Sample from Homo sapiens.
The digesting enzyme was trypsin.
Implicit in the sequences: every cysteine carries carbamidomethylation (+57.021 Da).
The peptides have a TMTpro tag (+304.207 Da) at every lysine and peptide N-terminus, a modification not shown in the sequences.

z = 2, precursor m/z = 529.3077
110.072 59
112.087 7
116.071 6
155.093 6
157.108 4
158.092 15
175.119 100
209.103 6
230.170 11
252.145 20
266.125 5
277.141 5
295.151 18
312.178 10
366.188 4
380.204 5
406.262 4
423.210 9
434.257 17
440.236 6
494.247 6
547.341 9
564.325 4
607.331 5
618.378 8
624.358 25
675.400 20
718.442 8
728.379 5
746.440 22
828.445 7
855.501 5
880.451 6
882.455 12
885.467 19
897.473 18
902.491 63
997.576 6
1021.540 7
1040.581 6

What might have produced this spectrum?
1. ELAGAHR - confident, 99%

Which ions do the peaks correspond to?
mz,ion
175.119,y1
110.072,imm(H)
624.358,y6
746.440,b5
675.400,b4
295.151,y2-NH3
434.257,b1
158.092,y1-NH3
312.178,y2
423.210,y4-NH3
547.341,b2
718.442,a5
618.378,b3
112.087,imm(R-NH3)
209.103,int(AH)
494.247,y5-NH3
440.236,y4
266.125,int(GAH)
607.331,y6-NH3
366.188,y3-NH3
157.108,y1-H2O
406.262,a1